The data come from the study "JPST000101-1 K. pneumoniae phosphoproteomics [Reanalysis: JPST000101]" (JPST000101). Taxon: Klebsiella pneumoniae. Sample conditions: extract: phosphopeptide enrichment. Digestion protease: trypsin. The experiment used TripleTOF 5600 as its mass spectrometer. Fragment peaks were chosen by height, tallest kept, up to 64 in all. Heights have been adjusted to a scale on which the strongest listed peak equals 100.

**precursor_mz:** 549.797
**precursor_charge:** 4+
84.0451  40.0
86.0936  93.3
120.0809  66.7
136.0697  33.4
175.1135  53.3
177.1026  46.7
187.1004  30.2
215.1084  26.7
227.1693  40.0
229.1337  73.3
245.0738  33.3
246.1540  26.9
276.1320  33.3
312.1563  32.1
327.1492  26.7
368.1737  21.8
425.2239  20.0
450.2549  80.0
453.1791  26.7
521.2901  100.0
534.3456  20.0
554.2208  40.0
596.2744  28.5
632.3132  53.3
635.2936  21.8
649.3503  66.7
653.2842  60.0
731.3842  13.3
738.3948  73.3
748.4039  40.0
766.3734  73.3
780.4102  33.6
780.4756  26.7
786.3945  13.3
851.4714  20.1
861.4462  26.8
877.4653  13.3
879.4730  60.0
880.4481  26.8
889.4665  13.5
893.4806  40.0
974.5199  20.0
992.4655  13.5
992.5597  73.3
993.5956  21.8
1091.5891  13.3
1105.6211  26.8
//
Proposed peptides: {"VTEEHGILLIVDEVQAGFAR": 0.99}
PTMs: none
Theoretical neutral mass: 2195.1586 Da
Share of listed intensity explained: 66%
Measured neutral mass: 2195.159 Da
Peak labels:
y2 246.1540
y4 450.2549
y5 521.2901
y6 649.3503
y7 748.4039
y8 877.4653
y9 992.4655
b5 596.2744
b6 653.2842
b6 2+ 327.1492
b7 766.3734
b8 879.4730
b9 992.5597
b10 1105.6211
y2-NH3 229.1337
y6-NH3 632.3132
y7-NH3 731.3842
b3-H2O 312.1563
b6-H2O 635.2936
b8-H2O 861.4462
b9-H2O 974.5199
b17-H2O 2+ 893.4806
a8 851.4714
int. EEHG 453.1791
imm. E-H2O 84.0451
imm. L/I 86.0936
imm. F 120.0809